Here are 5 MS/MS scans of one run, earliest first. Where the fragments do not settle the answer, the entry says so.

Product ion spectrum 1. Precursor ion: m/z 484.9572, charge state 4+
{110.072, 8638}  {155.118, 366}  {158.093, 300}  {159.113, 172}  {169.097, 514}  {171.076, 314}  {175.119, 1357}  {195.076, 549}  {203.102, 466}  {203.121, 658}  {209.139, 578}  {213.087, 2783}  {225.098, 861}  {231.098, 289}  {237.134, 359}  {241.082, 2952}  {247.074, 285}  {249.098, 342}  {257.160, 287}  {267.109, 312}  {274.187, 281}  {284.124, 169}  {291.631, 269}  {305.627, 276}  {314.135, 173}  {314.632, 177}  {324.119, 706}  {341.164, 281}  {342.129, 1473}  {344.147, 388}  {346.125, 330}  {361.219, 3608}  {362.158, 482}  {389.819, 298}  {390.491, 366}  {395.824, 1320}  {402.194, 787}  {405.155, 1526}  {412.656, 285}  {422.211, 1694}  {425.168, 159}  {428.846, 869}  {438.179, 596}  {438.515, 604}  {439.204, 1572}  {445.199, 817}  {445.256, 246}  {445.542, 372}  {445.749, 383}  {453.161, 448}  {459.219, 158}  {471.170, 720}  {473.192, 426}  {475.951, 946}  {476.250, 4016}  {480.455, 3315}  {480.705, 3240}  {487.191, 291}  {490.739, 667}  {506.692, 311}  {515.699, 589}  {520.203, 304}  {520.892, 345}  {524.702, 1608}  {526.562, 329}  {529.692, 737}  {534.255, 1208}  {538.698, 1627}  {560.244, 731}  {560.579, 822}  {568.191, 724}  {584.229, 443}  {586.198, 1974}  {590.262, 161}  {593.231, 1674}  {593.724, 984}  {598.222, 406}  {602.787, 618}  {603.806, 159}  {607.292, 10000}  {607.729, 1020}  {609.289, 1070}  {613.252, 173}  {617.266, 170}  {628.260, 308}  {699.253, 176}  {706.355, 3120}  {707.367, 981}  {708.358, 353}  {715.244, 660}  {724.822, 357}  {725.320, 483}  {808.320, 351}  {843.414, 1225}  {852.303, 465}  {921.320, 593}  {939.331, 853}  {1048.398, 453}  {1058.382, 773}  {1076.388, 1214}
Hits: {"[+42.0106]-TDTEDEHSHHVMDSVR": "very strong, 99%"}
Protein: Tetratricopeptide repeat protein 5 (TTC5, Q8N0Z6)
Annotation: y1 175.119; y2 274.187; y3 361.219; y4 476.250; y5 607.292; y6 706.355; y7 843.414; y7^2 422.211; y8^2 490.739; y9^2 534.255; y10^2 602.787; y10^3 402.194; y12^2 724.822; y13^3 526.562; y14^3 560.244; y1-NH3 158.093; y2-NH3 257.160; y4-NH3 459.219; y5-NH3 590.262; b2-H2O 241.082; b3-H2O 342.129; b4-H2O 471.170; b5-H2O 586.198; b6-H2O 715.244; b7-H2O 852.303; b8-H2O 939.331; b9-H2O 1076.388; b9-H2O^2 538.698; a2 231.098; parent-H2O^4 480.455; parent-NH3^4 480.705; internal HV-CO 209.139; internal HS 225.098; internal HV 237.134; internal MD 247.074; internal EH-H2O 249.098; internal EH 267.109; internal HSH-H2O 344.147; internal DTE 346.125; internal HSH 362.158; Imm-H 110.072; y14^3 13C 560.579; y12^2 13C 725.320

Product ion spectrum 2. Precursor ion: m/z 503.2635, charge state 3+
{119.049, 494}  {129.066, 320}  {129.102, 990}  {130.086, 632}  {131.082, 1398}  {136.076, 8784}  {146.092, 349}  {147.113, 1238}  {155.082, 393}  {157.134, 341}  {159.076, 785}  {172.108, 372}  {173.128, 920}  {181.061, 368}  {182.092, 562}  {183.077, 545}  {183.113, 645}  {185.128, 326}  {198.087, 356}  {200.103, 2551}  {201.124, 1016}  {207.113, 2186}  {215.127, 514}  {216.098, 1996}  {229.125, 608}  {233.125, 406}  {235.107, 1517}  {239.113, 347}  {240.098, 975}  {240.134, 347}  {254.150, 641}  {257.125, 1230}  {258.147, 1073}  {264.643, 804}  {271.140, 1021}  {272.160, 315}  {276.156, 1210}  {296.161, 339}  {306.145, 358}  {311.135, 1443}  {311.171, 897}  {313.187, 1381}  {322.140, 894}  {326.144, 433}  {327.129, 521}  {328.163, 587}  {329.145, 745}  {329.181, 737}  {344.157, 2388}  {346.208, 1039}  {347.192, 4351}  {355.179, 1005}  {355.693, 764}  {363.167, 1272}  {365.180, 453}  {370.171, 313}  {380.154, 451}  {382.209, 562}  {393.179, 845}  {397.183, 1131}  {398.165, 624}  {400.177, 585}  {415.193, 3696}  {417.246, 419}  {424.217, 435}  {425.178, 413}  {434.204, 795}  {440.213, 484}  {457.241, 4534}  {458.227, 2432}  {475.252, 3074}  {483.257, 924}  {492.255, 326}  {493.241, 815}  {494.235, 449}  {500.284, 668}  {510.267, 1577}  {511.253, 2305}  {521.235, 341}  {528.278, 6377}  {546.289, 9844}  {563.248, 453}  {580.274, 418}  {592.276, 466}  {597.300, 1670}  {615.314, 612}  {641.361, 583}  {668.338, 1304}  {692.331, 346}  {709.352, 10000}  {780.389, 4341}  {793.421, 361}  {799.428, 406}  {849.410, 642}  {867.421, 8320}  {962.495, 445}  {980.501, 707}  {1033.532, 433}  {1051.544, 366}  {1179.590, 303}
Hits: {"ISQQALSAYAQAEK": "very strong, 99%"}
Protein: Tetratricopeptide repeat protein 5 (TTC5, Q8N0Z6)
Annotation: y1 147.113; y2 276.156; y3 347.192; y4 475.252; y5 546.289; y6 709.352; y6^2 355.179; y7 780.389; y8 867.421; y9 980.501; y10 1051.544; y11 1179.590; b2 201.124; b3 329.181; b4 457.241; b5 528.278; b6 641.361; b8 799.428; b9 962.495; b10 1033.532; y1-H2O 129.102; y1-NH3 130.086; y2-H2O 258.147; y4-NH3 458.227; y4-H2O^2 229.125; y5-H2O^2 264.643; y6-NH3 692.331; y8-H2O 849.410; b2-H2O 183.113; b3-H2O 311.171; b4-NH3 440.213; b5-H2O 510.267; b5-NH3 511.253; a2 173.128; a5 500.284; internal SA-CO 131.082; internal AL-CO 157.134; internal SA 159.076; internal QA-CO 172.108; internal AL 185.128; internal SQ-H2O 198.087; internal QA 200.103; internal AY-CO 207.113; internal SQ 216.098; internal AY 235.107; internal ALS-H2O 254.150; internal QQ 257.125; internal AQA 271.140; internal ALS 272.160; internal AYA 306.145; internal QAE-H2O 311.135; internal QAL 313.187; internal SAY 322.140; internal SQQ-H2O 326.144; internal QQA 328.163; internal QAE 329.145; internal SQQ 344.157; internal YAQ 363.167; internal SAYA 393.179; internal SQQA 415.193; internal AYAQ 434.204; Imm-Y 136.076

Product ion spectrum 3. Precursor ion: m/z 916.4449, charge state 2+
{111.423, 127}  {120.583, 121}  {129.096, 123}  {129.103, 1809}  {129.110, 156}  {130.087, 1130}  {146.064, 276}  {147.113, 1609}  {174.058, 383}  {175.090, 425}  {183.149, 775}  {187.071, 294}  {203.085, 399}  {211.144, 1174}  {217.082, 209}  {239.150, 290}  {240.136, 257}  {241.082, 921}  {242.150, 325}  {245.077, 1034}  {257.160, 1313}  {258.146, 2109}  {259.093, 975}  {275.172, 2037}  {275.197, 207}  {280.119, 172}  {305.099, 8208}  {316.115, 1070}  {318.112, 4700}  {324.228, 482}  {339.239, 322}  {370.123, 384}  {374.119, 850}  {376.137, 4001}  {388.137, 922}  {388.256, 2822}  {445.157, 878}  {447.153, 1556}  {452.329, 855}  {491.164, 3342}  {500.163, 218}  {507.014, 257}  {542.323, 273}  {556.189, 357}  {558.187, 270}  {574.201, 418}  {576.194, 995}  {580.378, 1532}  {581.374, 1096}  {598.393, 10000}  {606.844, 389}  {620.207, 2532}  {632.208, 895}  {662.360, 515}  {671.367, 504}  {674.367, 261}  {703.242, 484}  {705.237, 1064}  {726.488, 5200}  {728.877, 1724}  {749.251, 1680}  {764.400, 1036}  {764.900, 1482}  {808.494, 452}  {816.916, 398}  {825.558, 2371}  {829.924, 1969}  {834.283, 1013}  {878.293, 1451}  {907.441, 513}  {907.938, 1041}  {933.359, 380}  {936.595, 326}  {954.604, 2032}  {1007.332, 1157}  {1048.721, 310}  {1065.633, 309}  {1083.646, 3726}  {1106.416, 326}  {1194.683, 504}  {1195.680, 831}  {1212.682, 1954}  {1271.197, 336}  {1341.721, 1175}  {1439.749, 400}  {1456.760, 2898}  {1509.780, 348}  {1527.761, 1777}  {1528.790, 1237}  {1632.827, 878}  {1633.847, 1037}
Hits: {"[+42.0106]-MMADEEEEVKPILQK": "very strong, 99%"}
Protein: Tetratricopeptide repeat protein 5 (TTC5, Q8N0Z6)
Annotation: y1 147.113; y2 275.172; y3 388.256; y5 598.393; y6 726.488; y7 825.558; y8 954.604; y9 1083.646; y9^2 542.323; y10 1212.682; y10^2 606.844; y11 1341.721; y11^2 671.367; y12 1456.760; y12^2 728.877; y13^2 764.400; y14^2 829.924; b1 174.058; b2 305.099; b3 376.137; b4 491.164; b5 620.207; b6 749.251; b7 878.293; b8 1007.332; b9 1106.416; y1-H2O 129.103; y1-NH3 130.087; y2-H2O 257.160; y2-NH3 258.146; y5-NH3 581.374; y8-H2O 936.595; y9-H2O 1065.633; y10-H2O 1194.683; y11-H2O^2 662.360; y12-NH3 1439.749; y13-H2O 1509.780; a1 146.064; parent-H2O^2 907.441; parent-NH3^2 907.938; internal MA-CO 175.090; internal PI-CO 183.149; internal AD 187.071; internal MA 203.085; internal PI 211.144; internal DE-CO 217.082; internal EE-H2O 241.082; internal LQ 242.150; internal DE 245.077; internal EE 259.093; internal ADE 316.115; internal MAD 318.112; internal PIL 324.228; internal KPI 339.239; internal EEE-H2O 370.123; internal DEE 374.119; internal EEE 388.137; internal ADEE 445.157; internal MADE 447.153; y13^2 13C 764.900

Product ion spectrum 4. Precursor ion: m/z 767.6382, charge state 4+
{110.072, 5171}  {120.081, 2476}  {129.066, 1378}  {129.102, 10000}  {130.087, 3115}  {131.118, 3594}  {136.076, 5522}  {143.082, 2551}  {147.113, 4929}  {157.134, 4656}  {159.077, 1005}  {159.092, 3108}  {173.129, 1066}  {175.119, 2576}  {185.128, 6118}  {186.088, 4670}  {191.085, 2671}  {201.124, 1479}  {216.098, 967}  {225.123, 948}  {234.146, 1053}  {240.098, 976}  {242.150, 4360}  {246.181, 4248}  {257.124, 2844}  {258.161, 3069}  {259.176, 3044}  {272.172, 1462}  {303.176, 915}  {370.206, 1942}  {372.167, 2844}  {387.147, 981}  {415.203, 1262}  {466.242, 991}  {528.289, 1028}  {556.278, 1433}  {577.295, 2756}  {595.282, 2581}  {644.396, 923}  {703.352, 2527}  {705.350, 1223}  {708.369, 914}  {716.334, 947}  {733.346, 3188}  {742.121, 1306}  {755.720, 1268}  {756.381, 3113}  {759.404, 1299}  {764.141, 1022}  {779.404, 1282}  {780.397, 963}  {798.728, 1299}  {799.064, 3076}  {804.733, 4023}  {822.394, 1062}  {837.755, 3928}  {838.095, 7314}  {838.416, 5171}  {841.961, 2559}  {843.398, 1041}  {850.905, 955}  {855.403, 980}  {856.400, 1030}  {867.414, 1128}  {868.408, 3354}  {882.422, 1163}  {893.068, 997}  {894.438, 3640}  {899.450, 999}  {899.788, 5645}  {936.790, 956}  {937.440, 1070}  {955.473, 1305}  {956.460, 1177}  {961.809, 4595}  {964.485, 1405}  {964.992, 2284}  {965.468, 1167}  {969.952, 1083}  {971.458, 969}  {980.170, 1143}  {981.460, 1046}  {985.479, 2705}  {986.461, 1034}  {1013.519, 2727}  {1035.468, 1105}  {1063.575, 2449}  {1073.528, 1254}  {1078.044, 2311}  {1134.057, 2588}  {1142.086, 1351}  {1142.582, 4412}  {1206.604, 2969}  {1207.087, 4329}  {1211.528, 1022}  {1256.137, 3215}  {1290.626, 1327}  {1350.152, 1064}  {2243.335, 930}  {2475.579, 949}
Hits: {"LAGQWVEQEVEDRPEVKDENAGVLEVK at M+1": "moderate, 70%", "LAGQWVEQ[+0.9840]EVEDRPEVKDENAGVLEVK": "very weak, 15%"}
Protein: Box C/D snoRNA protein 1 (ZNHIT6, Q9NWK9)
Annotation, assuming the first: y1 147.113; y2 246.181; y6 644.396; y10 1073.528; y15^2 841.961; y18^2 1013.519; y19^2 1078.044; y20^2 1142.086; y21^2 1206.604; y21^3 804.733; y22^2 1256.137; y22^3 837.755; y23^3 899.788; b2 185.128; b3 242.150; b4 370.206; b5 556.278; y1-H2O 129.102; y1-NH3 130.087; y17-NH3^2 955.473; b8-H2O 894.438; a2 157.134; a5 528.289; internal AGQ 257.124; internal GQW 372.167; internal EQE 387.147; Imm-W 159.092; y22^3 13C 838.095; y20^2 13C 1142.582

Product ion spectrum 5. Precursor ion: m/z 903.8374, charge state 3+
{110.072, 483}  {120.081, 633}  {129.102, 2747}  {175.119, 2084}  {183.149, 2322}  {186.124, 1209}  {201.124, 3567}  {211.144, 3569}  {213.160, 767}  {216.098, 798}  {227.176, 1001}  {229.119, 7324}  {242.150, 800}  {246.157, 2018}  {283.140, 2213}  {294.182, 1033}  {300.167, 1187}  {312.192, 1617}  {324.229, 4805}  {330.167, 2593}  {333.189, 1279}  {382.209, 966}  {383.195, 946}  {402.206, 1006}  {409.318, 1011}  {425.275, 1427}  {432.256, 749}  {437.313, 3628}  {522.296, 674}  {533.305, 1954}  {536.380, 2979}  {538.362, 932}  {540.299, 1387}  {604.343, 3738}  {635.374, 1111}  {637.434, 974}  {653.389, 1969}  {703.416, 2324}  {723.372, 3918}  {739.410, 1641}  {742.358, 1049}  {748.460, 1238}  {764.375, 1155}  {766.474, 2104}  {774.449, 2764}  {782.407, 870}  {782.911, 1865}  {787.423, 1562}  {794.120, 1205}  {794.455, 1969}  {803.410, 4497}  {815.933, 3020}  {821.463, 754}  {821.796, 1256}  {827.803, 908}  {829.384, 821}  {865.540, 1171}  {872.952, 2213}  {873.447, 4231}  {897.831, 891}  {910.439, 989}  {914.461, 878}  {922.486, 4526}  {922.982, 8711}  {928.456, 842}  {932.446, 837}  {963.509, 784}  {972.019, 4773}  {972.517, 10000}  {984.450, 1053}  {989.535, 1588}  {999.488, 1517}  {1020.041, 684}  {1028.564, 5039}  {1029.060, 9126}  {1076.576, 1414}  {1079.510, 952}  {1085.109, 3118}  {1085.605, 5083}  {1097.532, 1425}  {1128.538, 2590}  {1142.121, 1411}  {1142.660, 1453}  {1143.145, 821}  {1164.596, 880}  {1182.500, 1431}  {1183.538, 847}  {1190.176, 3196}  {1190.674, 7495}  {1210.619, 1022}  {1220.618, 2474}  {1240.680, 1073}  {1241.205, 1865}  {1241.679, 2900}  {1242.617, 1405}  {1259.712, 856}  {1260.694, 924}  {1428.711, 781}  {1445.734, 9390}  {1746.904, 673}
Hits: {"VETPLLLVVNGKPQGSSSQAVATVASR at M+1": "strong, 90%"}
Protein: Tetratricopeptide repeat protein 5 (TTC5, Q8N0Z6)
Annotation: y1 175.119; y3 333.189; y4 432.256; y5 533.305; y6 604.343; y7 703.416; y8 774.449; y10 989.535; y11 1076.576; y13 1220.618; y15 1445.734; y15^2 723.372; y16^2 787.423; y17^2 815.933; y18^2 872.952; y19^2 922.486; y20^2 972.019; y21^2 1028.564; y22^2 1085.109; y24^2 1190.176; b2 229.119; b3 330.167; b5 540.299; b6 653.389; b7 766.474; b8 865.540; y10-NH3 972.517; y15-NH3 1428.711; y20-NH3^2 963.509; y21-NH3^2 1020.041; b5-H2O 522.296; b6-H2O 635.374; b7-H2O 748.460; a2 201.124; parent-NH3^3 897.831; internal PL-CO 183.149; internal GK 186.124; internal PL 211.144; internal LV 213.160; internal SQ 216.098; internal LL 227.176; internal AVA 242.150; internal PQG 283.140; internal TPL-H2O 294.182; internal NGK 300.167; internal TPL 312.192; internal PLL 324.229; internal TPLL 425.275; internal PLLL 437.313; internal PLLLV 536.380; y18^2 13C 873.447; y19^2 13C 922.982; y21^2 13C 1029.060; y22^2 13C 1085.605; y24^2 13C 1190.674

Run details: Sample organism: Homo sapiens. For digestion, trypsin was used. These are HCD spectra.